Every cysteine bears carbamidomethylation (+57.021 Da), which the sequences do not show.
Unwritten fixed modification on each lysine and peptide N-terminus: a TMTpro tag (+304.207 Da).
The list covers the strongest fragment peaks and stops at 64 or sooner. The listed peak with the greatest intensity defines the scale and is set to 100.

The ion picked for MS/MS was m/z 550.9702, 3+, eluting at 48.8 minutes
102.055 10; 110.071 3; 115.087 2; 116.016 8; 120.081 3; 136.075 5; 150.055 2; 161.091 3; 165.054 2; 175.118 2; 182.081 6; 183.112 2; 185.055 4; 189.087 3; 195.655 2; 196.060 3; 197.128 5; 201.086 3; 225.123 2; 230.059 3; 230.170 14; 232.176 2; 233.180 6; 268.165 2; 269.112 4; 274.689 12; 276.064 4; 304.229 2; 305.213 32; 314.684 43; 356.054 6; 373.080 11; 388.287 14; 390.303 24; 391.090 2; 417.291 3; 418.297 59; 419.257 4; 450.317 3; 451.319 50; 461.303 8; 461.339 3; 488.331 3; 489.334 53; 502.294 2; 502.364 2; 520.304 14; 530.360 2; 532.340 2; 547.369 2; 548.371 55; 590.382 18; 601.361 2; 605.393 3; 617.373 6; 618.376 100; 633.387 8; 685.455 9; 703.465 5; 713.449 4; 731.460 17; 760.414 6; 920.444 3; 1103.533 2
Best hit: IAELCDD(-18.01)PK (prob. 45%) / IAELCD(-18.01)DPK (prob. 45%)
Protein's organism: Homo sapiens
Fragment matches (top candidate):
102.055 10 (E immonium); 110.071 3 (?); 115.087 2 (?); 116.016 8 (?); 120.081 3 (?); 136.075 5 (?); 150.055 2 (?); 161.091 3 (?); 165.054 2 (?); 175.118 2 (?); 182.081 6 (?); 183.112 2 (?); 185.055 4 (?); 189.087 3 (?); 195.655 2 (?); 196.060 3 (?); 197.128 5 (?); 201.086 3 (internal-AE); 225.123 2 (?); 230.059 3 (?); 230.170 14 (?); 232.176 2 (?); 233.180 6 (?); 268.165 2 (?); 269.112 4 (?); 274.689 12 (y2++); 276.064 4 (internal-CD); 304.229 2 (?); 305.213 32 (whole tag); 314.684 43 (y3-NH3++); 356.054 6 (?); 373.080 11 (internal-CDD(-18.01)); 388.287 14 (?); 390.303 24 (a1); 391.090 2 (?); 417.291 3 (?); 418.297 59 (b1); 419.257 4 (?); 450.317 3 (?); 451.319 50 (y1); 461.303 8 (?); 461.339 3 (a2); 488.331 3 (?); 489.334 53 (b2); 502.294 2 (?); 502.364 2 (?); 520.304 14 (?); 530.360 2 (y2-H2O); 532.340 2 (?); 547.369 2 (?); 548.371 55 (y2); 590.382 18 (a3); 601.361 2 (?); 605.393 3 (?); 617.373 6 (?); 618.376 100 (b3); 633.387 8 (?); 685.455 9 (?); 703.465 5 (a4); 713.449 4 (b4-H2O); 731.460 17 (b4); 760.414 6 (y4); 920.444 3 (y5); 1103.533 2 (b7)

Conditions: Sample: Homo sapiens. Conditions of this sample: strain: PC3; fraction: 7. Enzyme: trypsin. The spectra come from Q Exactive, and fragmentation was by HCD.